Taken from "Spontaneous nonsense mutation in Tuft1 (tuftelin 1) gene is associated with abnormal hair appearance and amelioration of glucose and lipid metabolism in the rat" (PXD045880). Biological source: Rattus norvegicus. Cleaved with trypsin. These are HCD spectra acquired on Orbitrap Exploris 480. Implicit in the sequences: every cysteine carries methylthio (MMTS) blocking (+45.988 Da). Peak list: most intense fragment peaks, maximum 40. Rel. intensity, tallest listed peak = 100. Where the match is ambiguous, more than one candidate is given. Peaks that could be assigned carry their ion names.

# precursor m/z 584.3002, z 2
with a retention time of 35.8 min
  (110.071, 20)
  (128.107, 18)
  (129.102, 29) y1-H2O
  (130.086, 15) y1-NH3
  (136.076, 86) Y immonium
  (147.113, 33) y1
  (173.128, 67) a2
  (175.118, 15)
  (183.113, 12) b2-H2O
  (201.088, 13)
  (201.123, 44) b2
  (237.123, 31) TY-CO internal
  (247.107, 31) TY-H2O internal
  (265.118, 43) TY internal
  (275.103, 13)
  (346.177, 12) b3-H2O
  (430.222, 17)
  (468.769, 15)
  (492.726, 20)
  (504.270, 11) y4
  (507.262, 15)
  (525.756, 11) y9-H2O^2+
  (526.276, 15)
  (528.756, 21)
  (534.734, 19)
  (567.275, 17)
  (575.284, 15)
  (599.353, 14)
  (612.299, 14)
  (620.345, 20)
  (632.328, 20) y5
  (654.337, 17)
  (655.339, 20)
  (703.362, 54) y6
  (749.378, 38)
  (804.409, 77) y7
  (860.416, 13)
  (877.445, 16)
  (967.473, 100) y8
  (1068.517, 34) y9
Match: VTYTAQDEIK (firm)
Elemental formula: C51H82N12O19
Theoretical neutral mass: 1166.5819 Da
Share of listed intensity explained: 65%
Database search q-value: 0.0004
From protein: Complement factor H-related 2 (Cfhr2, A0A8I6ATZ0)
Taxon: Rattus norvegicus
Observed mass: 1166.586 Da
Order not shown by the fragments: D7-I9